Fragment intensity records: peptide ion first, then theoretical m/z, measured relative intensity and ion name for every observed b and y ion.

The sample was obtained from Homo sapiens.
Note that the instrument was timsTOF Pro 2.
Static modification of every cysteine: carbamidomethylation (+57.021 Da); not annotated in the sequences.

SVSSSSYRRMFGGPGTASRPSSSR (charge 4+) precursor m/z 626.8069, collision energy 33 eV
(187.108 1000) b2
(349.183 314) y3
(424.223 886) y8²⁺
(436.215 443) y4
(448.204 800) b5
(474.746 357) y9²⁺
(503.257 714) y10²⁺
(505.754 343) b9²⁺
(533.268 614) y5
(551.784 657) y11²⁺
(580.294 157) y12²⁺
(608.805 557) y13²⁺
(673.320 286) b12²⁺
(682.339 157) y14²⁺
(747.860 428) y15²⁺
(778.867 600) b15²⁺
(829.391 428) b16²⁺
(1165.551 157) b23²⁺

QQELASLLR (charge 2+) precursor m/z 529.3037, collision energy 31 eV
(288.203 325) y2
(386.167 367) b3
(401.287 278) y3
(488.319 787) y4
(559.356 1000) y5
(672.440 746) y6
(801.483 485) y7
(929.541 373) y8

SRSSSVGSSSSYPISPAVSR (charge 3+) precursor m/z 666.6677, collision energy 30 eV
(413.743 1000) y8²⁺
(495.274 490) y9²⁺
(505.237 226) b5
(529.309 189) y5
(604.305 528) b6
(616.341 509) y6
(635.289 1000) b13²⁺
(661.326 887) b7
(669.338 755) y13²⁺
(729.425 472) y7
(748.358 773) b8
(826.478 660) y8
(922.422 623) b10
(989.541 868) y9
(1009.454 415) b11
(1076.573 208) y10
(1172.518 773) b12
(1469.687 943) b15

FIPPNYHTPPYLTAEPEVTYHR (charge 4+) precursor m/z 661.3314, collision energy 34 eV
(451.230 1000) y7²⁺
(475.241 378) y3
(576.289 689) y4
(658.336 411) y11²⁺
(675.357 645) y5
(804.400 133) y6
(901.453 489) y7
(1067.531 511) b9
(1101.532 467) y9
(1164.584 344) b10
(1202.580 633) y10
(1315.664 233) y11
(1575.780 378) y13

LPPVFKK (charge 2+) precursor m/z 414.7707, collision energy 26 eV
(275.208 267) y2
(422.276 812) y3
(521.345 461) y4
(618.397 1000) y5
(715.450 279) y6

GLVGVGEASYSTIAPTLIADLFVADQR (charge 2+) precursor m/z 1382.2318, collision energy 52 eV
(303.178 1000) y2
(489.242 1000) y4
(588.310 722) y5
(612.335 963) b7
(683.372 907) b8
(963.489 463) y8
(1020.500 185) b11
(1147.611 222) y10
(1234.631 222) b13
(1458.795 407) y13
(1529.832 204) y14